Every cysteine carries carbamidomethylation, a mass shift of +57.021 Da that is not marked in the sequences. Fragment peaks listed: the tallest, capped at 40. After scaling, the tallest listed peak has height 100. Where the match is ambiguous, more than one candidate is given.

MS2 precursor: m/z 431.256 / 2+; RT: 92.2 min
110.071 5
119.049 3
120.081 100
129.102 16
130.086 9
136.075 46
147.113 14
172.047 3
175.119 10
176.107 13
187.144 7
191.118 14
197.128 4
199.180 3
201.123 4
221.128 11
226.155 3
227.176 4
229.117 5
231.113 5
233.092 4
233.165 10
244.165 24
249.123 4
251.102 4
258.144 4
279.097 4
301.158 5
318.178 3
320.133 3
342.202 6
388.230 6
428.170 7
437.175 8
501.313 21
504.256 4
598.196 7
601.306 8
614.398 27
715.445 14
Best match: YDLLIPK (prob. 80%); else LDLYLPK (prob. 15%)
Observed mass: 860.497 Da
Identified fragments (best match):
110.071 5 unknown
119.049 3 unknown
120.081 100 unknown
129.102 16 y1-18
130.086 9 y1-17
136.075 46 Imm-Y
147.113 14 y1
172.047 3 unknown
175.119 10 unknown
176.107 13 unknown
187.144 7 unknown
191.118 14 unknown
197.128 4 unknown
199.180 3 unknown
201.123 4 unknown
221.128 11 unknown
226.155 3 y2-18
227.176 4 unknown
229.117 5 unknown
231.113 5 unknown
233.092 4 unknown
233.165 10 unknown
244.165 24 y2
249.123 4 unknown
251.102 4 a2
258.144 4 unknown
279.097 4 b2
301.158 5 unknown
318.178 3 unknown
320.133 3 unknown
342.202 6 internal DLL
388.230 6 unknown
428.170 7 unknown
437.175 8 unknown
501.313 21 unknown
504.256 4 unknown
598.196 7 unknown
601.306 8 unknown
614.398 27 unknown
715.445 14 unknown

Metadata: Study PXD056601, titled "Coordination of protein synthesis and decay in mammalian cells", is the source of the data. Origin (species): Mus musculus. Protease for the digest: trypsin. Peptides were fragmented with HCD and the spectra were recorded on Orbitrap Exploris 480.